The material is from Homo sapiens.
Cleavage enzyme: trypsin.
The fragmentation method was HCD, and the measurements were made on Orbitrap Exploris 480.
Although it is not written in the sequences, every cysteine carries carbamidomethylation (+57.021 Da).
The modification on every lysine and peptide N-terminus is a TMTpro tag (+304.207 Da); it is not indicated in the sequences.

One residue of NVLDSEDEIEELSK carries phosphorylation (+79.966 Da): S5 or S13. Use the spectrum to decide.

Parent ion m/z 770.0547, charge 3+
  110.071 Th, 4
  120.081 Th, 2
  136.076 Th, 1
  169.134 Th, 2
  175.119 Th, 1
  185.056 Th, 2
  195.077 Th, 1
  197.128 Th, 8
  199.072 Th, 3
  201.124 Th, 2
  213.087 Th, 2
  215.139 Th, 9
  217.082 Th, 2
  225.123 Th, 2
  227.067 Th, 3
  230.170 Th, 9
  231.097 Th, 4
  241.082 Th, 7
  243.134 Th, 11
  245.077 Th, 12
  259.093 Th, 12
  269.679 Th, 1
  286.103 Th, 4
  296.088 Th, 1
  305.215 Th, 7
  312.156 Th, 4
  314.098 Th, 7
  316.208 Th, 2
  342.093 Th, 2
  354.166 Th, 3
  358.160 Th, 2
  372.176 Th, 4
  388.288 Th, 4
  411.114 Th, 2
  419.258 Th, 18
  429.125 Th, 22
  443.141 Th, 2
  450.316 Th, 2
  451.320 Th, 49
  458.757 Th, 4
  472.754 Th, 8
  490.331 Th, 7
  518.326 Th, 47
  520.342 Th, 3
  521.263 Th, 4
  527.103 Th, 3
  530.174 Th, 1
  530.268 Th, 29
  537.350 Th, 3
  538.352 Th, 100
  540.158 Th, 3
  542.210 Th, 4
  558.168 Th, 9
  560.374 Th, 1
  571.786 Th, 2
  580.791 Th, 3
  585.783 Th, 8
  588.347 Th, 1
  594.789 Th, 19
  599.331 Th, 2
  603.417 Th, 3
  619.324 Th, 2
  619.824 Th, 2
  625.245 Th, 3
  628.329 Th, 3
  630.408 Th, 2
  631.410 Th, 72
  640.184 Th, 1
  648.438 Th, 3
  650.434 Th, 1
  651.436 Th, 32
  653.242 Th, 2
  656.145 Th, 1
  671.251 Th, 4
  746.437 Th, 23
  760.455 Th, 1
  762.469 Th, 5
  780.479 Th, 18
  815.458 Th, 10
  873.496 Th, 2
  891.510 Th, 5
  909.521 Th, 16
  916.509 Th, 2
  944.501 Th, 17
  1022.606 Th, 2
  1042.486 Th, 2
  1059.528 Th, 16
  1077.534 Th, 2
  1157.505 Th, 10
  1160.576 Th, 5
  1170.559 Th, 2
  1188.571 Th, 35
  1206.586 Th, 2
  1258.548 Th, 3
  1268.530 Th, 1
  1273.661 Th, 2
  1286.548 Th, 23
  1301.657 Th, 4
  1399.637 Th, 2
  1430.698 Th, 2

The answer is S5, corresponding to NVLDS[Phospho]EDEIEELSK. Evidence: y2 at 538.352, y3 at 651.436 and b8 at 1286.548. Fits S5. Does not fit S13.

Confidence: 99%
Fragment assignments: internal LS = 201.12, internal EI-CO = 215.14, internal ED-CO = 217.08, internal EI-H2O = 225.12, internal ED-H2O = 227.07, internal EE-CO = 231.10, internal EE-H2O = 241.08, internal EI = 243.13, internal ED = 245.08, internal EE = 259.09, y2++ = 269.68, whole tag = 305.22, internal EIE-H2O = 354.17, internal DEI = 358.16, internal EIE = 372.18, b1 = 419.26, y1 = 451.32, a2 = 490.33, b2 = 518.33, y2-H2O = 520.34, internal DS[Phospho]ED = 527.10, y2 = 538.35, a3 = 603.42, b3 = 631.41, y3 = 651.44, b4 = 746.44, y4-H2O = 762.47, y4 = 780.48, b5-H3PO4 = 815.46, y5-H2O = 891.51, y5 = 909.52, b6-H3PO4 = 944.50, y6 = 1022.61, b6 = 1042.49, b7-H3PO4 = 1059.53, b7 = 1157.51, b8-H3PO4 = 1188.57, a8 = 1258.55, b8-H2O = 1268.53, b8 = 1286.55, b9-H3PO4 = 1301.66, b9 = 1399.64, b10-H3PO4 = 1430.70